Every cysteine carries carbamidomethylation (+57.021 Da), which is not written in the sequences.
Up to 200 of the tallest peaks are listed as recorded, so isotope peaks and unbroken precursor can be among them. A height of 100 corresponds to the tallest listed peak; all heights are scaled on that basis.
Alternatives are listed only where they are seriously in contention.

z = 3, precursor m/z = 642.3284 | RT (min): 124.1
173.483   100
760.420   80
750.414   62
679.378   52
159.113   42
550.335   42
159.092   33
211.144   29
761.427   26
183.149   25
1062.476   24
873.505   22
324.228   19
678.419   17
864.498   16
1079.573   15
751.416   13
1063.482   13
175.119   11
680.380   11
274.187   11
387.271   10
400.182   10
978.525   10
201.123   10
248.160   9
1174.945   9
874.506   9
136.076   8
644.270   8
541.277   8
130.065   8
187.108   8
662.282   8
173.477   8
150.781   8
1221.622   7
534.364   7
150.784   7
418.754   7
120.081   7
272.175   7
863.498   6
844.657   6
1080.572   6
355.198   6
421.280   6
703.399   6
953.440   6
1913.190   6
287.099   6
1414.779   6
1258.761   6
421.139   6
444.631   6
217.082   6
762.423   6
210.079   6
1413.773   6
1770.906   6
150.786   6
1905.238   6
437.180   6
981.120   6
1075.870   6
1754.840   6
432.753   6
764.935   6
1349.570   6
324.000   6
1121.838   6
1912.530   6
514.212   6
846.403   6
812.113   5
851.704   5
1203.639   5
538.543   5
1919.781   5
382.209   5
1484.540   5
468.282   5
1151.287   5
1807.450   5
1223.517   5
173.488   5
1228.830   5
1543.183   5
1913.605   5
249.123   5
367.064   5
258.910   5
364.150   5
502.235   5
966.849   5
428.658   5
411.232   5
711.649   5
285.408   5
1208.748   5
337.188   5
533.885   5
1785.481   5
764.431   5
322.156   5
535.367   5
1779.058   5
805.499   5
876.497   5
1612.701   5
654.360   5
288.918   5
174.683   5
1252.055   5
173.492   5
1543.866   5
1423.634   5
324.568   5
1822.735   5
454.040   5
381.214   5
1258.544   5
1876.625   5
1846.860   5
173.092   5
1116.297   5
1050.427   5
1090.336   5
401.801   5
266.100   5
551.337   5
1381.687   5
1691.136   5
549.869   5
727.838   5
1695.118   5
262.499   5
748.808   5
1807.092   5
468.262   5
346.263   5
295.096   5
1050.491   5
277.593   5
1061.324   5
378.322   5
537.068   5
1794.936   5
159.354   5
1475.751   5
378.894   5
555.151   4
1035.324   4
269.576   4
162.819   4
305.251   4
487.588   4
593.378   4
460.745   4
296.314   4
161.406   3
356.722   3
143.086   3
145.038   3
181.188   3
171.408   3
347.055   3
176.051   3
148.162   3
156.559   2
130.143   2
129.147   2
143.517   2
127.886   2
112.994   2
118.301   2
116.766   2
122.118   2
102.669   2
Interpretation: AGLSADM[+15.9949]LATDLAEYLVR 99%
Error: +1.1 ppm
Intensity explained: 23%
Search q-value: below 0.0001
Neutral mass: 1923.963 Da
Order not shown by the fragments: A1-M7, L8-A9
Fragment annotation: 136.076 Imm-Y, 175.119 y1, 274.187 y2, 364.150 int AEY, 382.209 b5-H2O, 387.271 y3, 421.139 int SADM[+15.9949], 550.335 y4, 551.337 y4 M+1, 644.270 b7-H2O, 662.282 b7, 679.378 y5, 680.380 y5 M+1, 750.414 y6, 751.416 y6 M+1, 846.403 b9, 863.498 y7, 978.525 y8, 1062.476 b11, 1063.482 b11 M+1, 1079.573 y9, 1080.572 y9 M+1
Likely interfering peptide: SVPILPISGWLGDNLITK/3 at m/z 641.70, with 187.108 b2, 248.160 y2, 703.399 y6, 760.420 y7, 873.505 y8, 1203.639 y11, 1413.773 y13

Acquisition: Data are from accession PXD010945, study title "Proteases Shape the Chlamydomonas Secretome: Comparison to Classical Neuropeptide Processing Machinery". Species sampled: Chlamydomonas reinhardtii. Conditions of this sample: material: soluble secretome of mating gametes; extract: SDS-PAGE gel slice, tryptic digest. The digestion used trypsin. Note that the data were acquired on Orbitrap Fusion with HCD fragmentation.